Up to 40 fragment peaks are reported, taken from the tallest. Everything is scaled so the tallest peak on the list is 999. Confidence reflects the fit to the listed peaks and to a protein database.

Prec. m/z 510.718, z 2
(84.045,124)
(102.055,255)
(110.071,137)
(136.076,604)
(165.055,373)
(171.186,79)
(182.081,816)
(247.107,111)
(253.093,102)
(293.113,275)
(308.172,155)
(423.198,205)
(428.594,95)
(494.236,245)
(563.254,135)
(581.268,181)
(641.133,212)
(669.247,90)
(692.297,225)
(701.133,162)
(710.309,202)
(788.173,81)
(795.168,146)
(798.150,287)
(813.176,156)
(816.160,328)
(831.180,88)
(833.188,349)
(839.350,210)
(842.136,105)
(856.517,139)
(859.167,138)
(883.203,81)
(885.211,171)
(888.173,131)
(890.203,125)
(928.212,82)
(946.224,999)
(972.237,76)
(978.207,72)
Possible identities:
1. AVHDASEEY (99%)
PTMs: none | Calculated monoisotopic mass: 1019.4196 Da | Share of listed intensity explained: 44% | Cleavages seen: 6 of 8 | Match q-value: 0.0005 | Protein match: Transmembrane protein 222 (TMEM222, Q9H0R3) | Residues: 124-132 | Organism: Homo sapiens
Fragment matches: 182.081: y1 | 136.076: imm(Y) | 293.113: y2-18 | 102.055: imm(E) | 494.236: b5 | 692.297: b7-18 | 839.350: b8 | 423.198: b4 | 710.309: b7 | 581.268: b6 | 308.172: b3 | 110.071: imm(H) | 563.254: b6-18 | 84.045: imm(E-18)

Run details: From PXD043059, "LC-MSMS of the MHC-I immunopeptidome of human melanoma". Material from Homo sapiens was analysed. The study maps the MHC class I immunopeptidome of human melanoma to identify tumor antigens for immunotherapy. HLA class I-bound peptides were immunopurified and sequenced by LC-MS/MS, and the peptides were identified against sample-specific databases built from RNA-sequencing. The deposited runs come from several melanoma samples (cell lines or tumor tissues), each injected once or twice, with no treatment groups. The sample: extract: MHC class I immunoprecipitated peptides. Digestion protocol: none (no protease). MS used: orbitrap.